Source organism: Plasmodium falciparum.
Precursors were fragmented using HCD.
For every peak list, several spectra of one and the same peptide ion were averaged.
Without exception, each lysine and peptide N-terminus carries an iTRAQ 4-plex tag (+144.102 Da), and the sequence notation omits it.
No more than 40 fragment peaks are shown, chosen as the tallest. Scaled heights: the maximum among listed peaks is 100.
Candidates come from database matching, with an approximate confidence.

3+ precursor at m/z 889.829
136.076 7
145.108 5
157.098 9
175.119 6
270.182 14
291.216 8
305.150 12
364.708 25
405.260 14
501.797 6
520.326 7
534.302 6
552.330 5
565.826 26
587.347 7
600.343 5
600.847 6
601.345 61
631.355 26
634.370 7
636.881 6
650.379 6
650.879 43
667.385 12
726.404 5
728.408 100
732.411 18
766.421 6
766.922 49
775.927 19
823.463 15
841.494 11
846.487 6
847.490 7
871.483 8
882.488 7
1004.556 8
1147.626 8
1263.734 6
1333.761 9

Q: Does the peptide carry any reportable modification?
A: No modification to report.

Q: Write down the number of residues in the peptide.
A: Number of residues: 19.

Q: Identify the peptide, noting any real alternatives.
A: TQNKIEQAVYSIYLPPENK
Probability: 99%

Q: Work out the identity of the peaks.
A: 136.076 Imm-Y, 145.108 cleaved tag, 291.216 y1, 364.708 y5^2+, 405.260 y2, 501.797 b6^2+, 534.302 y3, 565.826 b7^2+, 601.345 b8^2+, 631.355 y4, 650.879 b9^2+, 728.408 y5, 732.411 b10^2+, 766.922 b11-18^2+, 775.927 b11^2+, 841.494 y6, 1004.556 y7

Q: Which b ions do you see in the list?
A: b6, b7, b8, b9, b10 and b11.